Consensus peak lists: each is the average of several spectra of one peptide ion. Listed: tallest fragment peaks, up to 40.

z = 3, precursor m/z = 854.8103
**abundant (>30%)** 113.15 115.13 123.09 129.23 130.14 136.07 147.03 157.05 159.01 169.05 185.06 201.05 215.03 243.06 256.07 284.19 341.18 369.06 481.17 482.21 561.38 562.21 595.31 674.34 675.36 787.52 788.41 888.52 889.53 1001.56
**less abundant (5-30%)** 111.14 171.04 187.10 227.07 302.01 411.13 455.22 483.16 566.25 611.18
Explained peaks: 136.07 (imm(Y)), 147.03 (y1), 157.05 (a2), 185.06 (b2), 187.10 (y3^2), 256.07 (b3), 369.06 (b4), 482.21 (b5), 561.38 (y5), 595.31 (b6), 674.34 (y6), 675.36 (y6 13C), 787.52 (y7), 888.52 (y8), 889.53 (y8 13C), 1001.56 (y9)
Call: LAALLLEN(+0.98)Q(+0.98)EYTEALTLLTSLIK
Confidence in the match: 0.99
Chemical formula: C117H196N24O39
Bonds covered: 12 of 22

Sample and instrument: The specimen is from Zea mays. Fragmented using HCD. Low-resolution MS/MS; allow 0.5 m/z on fragment masses.